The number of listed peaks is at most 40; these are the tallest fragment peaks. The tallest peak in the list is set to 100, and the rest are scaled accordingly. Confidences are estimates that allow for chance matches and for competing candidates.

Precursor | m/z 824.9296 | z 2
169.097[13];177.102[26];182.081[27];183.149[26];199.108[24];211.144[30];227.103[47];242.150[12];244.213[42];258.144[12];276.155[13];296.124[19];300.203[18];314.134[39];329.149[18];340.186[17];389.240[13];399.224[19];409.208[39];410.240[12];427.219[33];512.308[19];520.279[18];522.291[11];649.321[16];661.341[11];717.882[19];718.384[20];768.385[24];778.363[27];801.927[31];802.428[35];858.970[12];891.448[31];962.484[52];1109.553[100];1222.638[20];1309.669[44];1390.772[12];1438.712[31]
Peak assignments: a2 (183.15), internal-PE-CO (199.11), b2 (211.14), internal-PE (227.10), y2-H2O (258.14), y2 (276.16), internal-PES-H2O (296.12), internal-PES (314.13), b3 (340.19), y3 (389.24), a4 (399.22), b4-H2O (409.21), b4 (427.22), y4 (520.28), b5-H2O (522.29), y5 (649.32), y13^2 (768.39), y6 (778.36), y7 (891.45), y8 (962.48), y9 (1109.55), y10 (1222.64), y11 (1309.67), y12 (1438.71)
Candidates, best first:
#1 LPESIFAIEEMLEK	0.99
Mods: none | Backbone bonds with an ion: 12 of 13 | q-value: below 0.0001 | Taxon: Entamoeba histolytica | Order not fixed by the main ion series: E13-K14

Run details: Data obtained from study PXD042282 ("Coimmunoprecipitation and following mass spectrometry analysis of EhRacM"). Organism: Entamoeba histolytica HM-1:IMSS. Recorded for this sample: strain: HM-1:IMSS; material: trophozoites; genotype: empty vector (pEhEx-HA mock); treatment: DSP crosslinking; medium: BIS medium; extract: anti-HA co-immunoprecipitation eluate. Protease used: trypsin. Recorded on Orbitrap Fusion Lumos.